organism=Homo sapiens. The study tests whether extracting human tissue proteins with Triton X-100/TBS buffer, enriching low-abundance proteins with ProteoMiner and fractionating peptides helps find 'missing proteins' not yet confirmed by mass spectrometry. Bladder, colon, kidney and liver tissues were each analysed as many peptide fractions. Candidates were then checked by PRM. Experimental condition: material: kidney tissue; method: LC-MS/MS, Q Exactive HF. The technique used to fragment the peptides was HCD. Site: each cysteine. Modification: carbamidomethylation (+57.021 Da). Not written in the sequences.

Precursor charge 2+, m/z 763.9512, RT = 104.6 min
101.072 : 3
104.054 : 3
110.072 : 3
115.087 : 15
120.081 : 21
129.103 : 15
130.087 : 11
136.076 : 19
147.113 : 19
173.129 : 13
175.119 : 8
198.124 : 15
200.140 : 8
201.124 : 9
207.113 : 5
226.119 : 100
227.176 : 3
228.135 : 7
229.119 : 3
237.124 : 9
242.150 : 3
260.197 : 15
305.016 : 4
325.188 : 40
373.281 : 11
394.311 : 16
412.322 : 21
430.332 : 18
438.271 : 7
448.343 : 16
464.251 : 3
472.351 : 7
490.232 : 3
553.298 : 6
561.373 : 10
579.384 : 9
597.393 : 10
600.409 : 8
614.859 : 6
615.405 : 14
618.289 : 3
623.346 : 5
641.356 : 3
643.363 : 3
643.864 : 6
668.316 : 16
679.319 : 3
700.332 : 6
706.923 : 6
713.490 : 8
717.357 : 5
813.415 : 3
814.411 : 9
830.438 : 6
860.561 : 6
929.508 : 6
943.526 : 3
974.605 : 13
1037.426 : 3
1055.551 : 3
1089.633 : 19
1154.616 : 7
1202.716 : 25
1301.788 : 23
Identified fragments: 147.113 is y1 +K, 260.197 is y2 +I, 373.281 is y3 +L, 472.351 is y4 +V, 600.409 is y5 +Q, 713.490 is y6 +L, 860.561 is y7 +F, 974.605 is y8 +N, 1089.633 is y9 +D, 1202.716 is y10 +L, 1301.788 is y11 +V, 226.119 is b2 +PQ, 325.188 is b3 +V, 438.271 is b4 +L, 553.298 is b5 +D, 814.411 is b7 +NF, 1055.551 is b9 +LQ, 1154.616 is b10 +V, 129.103 is y1-18, 130.087 is y1-17, 198.124 is a2, 200.140 is QV-28 internal, 201.124 is LD-28 internal, 227.176 is LI internal, 228.135 is QV internal, 229.119 is LD internal, 242.150 is LQ internal, 490.232 is LDNF internal, 101.072 is imm(Q), 120.081 is imm(F)
Possible sequences:
1. PQVLDNFLQVLIK	99%
Modifications: none | Molecular formula: C72H119N17O19 | Calculated mass: 1525.8868 Da | Precursor error: +0.7 ppm | Backbone bonds with an ion: 11 of 12 | Order not fixed by the main ion series: P1-Q2